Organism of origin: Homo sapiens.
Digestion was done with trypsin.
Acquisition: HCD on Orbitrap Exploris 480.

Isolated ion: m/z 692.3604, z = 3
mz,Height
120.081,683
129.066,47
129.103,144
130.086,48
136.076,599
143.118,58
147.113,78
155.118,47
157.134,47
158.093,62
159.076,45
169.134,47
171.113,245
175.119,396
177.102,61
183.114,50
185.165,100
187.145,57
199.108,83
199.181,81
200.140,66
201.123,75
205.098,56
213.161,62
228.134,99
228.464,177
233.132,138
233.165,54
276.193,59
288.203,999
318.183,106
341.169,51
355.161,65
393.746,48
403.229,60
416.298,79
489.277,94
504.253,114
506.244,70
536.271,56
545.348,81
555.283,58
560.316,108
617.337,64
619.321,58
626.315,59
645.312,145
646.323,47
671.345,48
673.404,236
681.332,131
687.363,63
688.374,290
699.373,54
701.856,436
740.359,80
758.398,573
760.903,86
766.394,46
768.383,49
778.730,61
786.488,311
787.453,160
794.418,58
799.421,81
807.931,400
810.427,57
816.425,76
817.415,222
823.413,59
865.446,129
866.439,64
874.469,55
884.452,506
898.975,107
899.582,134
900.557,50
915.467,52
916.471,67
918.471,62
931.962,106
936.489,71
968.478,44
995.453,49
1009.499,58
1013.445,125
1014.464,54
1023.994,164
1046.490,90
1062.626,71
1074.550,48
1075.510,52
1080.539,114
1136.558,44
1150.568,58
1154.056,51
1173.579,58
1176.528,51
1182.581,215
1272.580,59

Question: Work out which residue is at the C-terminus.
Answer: Residue: lysine (K).

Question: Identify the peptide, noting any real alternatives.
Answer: TPEQVAEEEYLLQELRK - 99%

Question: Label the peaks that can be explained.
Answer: 136.076 imm Y; 786.488 y6; 171.113 a2; 673.404 y5; 129.103 y1-H2O; 899.582 y7; 1013.445 b9; 760.903 y12^2; 199.108 b2; 545.348 y4; 416.298 y3; 147.113 y1; 1062.626 y8; 200.140 y3-NH3^2; 355.161 internal PEQ; 626.315 b6; 1272.580 b11-NH3; 555.283 b5; 810.427 y13^2; 874.469 y14^2; 1176.528 b10; 393.746 y6^2; 130.086 y1-NH3

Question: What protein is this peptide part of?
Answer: DNA methyltransferase 1-associated protein 1 (DMAP1, Q9NPF5), residues 237 to 253.

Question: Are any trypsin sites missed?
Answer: Cleavage was missed after R16, for a total of 1.